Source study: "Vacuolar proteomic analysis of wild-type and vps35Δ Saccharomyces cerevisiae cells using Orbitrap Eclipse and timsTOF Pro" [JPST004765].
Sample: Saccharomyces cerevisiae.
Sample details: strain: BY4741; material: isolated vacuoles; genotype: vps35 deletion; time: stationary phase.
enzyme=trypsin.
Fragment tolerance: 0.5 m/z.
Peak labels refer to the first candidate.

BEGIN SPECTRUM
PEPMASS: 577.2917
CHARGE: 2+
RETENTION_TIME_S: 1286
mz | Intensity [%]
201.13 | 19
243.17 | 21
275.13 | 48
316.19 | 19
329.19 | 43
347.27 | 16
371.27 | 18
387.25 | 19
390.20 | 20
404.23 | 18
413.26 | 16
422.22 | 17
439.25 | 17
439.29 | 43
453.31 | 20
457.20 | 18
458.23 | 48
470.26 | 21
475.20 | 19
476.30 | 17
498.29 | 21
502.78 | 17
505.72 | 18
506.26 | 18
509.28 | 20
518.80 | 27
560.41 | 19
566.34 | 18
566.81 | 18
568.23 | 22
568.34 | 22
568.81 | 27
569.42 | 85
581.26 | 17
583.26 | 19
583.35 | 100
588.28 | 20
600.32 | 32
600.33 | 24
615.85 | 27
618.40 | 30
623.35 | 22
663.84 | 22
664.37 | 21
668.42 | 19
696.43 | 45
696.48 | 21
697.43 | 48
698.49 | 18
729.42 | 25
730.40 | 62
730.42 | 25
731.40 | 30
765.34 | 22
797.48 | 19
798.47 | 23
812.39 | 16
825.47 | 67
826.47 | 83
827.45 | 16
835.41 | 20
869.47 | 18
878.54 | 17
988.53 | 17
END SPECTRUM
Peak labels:
329.19  y(2)
458.23  y(3)
470.26  b(4)
583.35  b(5)
696.43  b(6)
825.47  b(7)
988.53  b(8)
566.34  b(5)-NH3
797.48  a(7)
568.34  parent-H2O²⁺
Sequences that fit:
- KEPDLIEYF	very likely
Modified residues: none
Share of listed intensity explained: 23%
Backbone bonds with an ion: 5 of 8
Organism: Saccharomyces cerevisiae
Order not fixed by the main ion series: K1-D4